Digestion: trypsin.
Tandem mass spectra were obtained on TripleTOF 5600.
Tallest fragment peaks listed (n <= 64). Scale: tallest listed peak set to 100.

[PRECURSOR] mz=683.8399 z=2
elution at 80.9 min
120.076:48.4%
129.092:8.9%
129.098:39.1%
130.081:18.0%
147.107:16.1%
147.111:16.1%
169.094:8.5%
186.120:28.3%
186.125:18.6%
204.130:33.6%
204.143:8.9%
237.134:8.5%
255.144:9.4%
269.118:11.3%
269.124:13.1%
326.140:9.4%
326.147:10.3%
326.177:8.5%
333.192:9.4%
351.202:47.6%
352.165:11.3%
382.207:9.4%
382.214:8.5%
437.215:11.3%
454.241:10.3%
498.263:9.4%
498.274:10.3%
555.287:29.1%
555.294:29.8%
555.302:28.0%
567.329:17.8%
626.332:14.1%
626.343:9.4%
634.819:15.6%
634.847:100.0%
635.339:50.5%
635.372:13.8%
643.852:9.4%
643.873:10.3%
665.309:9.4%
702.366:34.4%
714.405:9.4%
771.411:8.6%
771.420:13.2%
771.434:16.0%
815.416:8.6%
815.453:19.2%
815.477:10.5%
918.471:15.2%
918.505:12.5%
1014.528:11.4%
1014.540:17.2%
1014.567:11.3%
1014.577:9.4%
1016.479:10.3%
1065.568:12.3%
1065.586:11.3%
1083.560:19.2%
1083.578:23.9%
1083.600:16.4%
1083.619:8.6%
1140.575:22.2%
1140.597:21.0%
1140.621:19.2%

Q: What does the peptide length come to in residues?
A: The peptide has 12 residues.

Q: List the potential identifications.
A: KGS(+79.97)AQIFGFFGK
Confidence in the match: confident, 99%

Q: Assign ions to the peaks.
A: {"y1": 147.11, "b2-NH3": 169.09, "b2": 186.13, "y2": 204.13, "b3-H3PO4": 255.14, "b4-H3PO4": 326.18, "y3-H2O": 333.19, "y3": 351.20, "internal-FGF": 352.17, "b5-H3PO4": 454.24, "y4": 498.27, "y5": 555.29, "b6-H3PO4": 567.33, "p-H3PO4++": 634.85, "b6": 665.31, "y6": 702.37, "b7-H3PO4": 714.41, "b8-H3PO4": 771.41, "y7": 815.45, "b9-H3PO4": 918.47, "y9": 1014.54, "b9": 1016.48, "b10-H3PO4": 1065.57, "y10-H3PO4": 1083.56, "y11-H3PO4": 1140.58}